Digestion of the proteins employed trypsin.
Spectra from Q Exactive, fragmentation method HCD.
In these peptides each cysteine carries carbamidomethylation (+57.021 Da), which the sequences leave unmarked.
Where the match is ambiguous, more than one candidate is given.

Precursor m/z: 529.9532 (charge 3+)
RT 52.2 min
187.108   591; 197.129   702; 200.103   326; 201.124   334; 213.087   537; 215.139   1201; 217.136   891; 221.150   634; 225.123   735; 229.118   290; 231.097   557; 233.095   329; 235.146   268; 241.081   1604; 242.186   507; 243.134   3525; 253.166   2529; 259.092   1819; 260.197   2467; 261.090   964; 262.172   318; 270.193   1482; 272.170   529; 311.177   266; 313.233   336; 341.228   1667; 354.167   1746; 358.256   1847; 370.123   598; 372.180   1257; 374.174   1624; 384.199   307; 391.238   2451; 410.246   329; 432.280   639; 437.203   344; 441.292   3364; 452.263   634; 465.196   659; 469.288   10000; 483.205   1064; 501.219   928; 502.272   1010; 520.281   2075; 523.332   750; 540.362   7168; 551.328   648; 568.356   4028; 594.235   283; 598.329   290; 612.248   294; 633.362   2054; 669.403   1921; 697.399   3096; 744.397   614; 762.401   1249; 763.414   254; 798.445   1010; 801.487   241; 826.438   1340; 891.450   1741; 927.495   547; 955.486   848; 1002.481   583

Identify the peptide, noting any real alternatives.
LRAQVEEELEMLK
Certainty: 0.99
Alternative assignments: none found

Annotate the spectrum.
- 200.10: internal-AQ
- 201.12: internal-VE-CO
- 215.14: internal-EL-CO
- 225.12: internal-EL-H2O
- 229.12: internal-VE
- 231.10: internal-EE-CO
- 233.10: internal-EM-CO
- 235.15: b4^2+
- 241.08: internal-EE-H2O
- 242.19: y2-H2O
- 243.13: internal-EL
- 253.17: b2-NH3
- 259.09: internal-EE
- 260.20: y2
- 261.09: internal-EM
- 270.19: b2
- 313.23: a3
- 341.23: b3
- 374.17: internal-LEM
- 391.24: y3
- 441.29: a4
- 452.26: b4-NH3
- 469.29: b4
- 501.22: internal-EEEL
- 502.27: y4-H2O
- 520.28: y4
- 540.36: a5
- 551.33: b5-NH3
- 568.36: b5
- 633.36: y5
- 669.40: a6
- 697.40: b6
- 744.40: y6-H2O
- 762.40: y6
- 798.45: a7
- 826.44: b7
- 891.45: y7
- 927.50: a8
- 955.49: b8
- 1002.48: y8-H2O

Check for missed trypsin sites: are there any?
Yes, 1; the enzyme did not cut after R2.

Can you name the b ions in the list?
b2, b3, b4, b5, b6, b7 and b8.

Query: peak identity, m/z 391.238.
What appears at m/z 391.238 is y3, namely the last 3 residues (MLK), charge 1+.

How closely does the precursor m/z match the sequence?
Theoretical m/z 529.9519; mass error +2.5 ppm.